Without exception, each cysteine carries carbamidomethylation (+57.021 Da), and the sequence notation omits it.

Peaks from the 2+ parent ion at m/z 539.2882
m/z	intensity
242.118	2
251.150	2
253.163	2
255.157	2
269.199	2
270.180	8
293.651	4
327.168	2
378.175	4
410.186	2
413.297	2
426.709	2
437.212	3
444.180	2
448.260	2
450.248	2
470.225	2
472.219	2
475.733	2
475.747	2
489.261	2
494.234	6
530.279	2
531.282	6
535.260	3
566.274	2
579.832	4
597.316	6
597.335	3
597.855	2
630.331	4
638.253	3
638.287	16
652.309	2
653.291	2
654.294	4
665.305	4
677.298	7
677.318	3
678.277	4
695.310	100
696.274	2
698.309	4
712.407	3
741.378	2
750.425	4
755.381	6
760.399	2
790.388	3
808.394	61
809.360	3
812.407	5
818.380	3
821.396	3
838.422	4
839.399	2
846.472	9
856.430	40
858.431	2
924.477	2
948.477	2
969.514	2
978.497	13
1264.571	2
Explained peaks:
* 437.212 = y3
* 494.234 = y4
* 638.287 = y6
* 695.310 = y7
* 808.394 = y8
* 978.497 = y10
* 270.180 = b3
* 677.298 = y7-H2O
* 678.277 = y7-NH3
* 790.388 = y8-H2O
* 530.279 = prec-H2O^2
ID: VGIIGGSGFDR (firm, 99%)
Molecular formula: C47H76N14O15
Monoisotopic mass: 1076.5615 Da
Precursor error: +0.4 ppm
Matched intensity: 54%
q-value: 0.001
Neutral mass: 1076.562 Da
Order not shown by the fragments: G2-I3, G6-S7, F9-R11

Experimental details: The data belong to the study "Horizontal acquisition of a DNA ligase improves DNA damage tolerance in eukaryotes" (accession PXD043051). Organism: Adineta vaga. Experimental condition: material: whole animal soluble protein extract. Protease for the digest: trypsin. Note that the instrument was timsTOF Pro.